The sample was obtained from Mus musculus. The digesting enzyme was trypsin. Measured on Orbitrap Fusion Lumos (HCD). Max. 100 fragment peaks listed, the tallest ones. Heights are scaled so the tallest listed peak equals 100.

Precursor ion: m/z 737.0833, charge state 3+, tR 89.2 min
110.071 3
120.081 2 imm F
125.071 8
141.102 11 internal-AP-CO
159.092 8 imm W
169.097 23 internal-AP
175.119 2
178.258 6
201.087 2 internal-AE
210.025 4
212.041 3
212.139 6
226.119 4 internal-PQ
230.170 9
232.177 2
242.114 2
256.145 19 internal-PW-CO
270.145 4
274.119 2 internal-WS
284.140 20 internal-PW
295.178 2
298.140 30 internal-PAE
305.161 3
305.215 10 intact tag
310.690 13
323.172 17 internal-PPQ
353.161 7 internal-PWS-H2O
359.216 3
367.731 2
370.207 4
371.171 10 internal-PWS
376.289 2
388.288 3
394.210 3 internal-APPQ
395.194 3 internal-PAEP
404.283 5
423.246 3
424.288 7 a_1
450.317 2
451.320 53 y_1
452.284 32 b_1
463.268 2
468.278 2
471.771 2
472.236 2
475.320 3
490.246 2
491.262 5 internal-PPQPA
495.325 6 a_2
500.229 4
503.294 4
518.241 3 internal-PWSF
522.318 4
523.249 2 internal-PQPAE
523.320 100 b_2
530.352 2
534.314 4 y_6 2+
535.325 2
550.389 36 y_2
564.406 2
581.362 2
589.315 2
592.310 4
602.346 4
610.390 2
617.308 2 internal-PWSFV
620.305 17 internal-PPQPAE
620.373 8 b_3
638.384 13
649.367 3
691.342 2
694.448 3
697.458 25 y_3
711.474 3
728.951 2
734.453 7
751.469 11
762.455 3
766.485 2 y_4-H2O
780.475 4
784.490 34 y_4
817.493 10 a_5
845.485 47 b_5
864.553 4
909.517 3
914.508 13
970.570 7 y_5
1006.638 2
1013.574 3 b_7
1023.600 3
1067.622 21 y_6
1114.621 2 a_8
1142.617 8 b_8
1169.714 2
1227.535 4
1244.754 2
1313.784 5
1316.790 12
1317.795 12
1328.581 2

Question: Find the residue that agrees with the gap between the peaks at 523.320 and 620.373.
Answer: Peak-to-peak difference 97.053; matches proline (P), residue mass 97.053.

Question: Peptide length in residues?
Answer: 14 residues.

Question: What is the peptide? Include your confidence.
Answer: {"[+304.2071]-FAPPQPAEPWSFVK[+304.2071]": 0.99}
Apparently also in the isolation window: [+304.2071]-VMNIFLK[+304.2071] (2+), giving 535.325 [b_2]; 564.406 [y_2]; 649.367 [b_3]; 711.474 [y_3]; 762.455 [b_4]; 909.517 [b_5]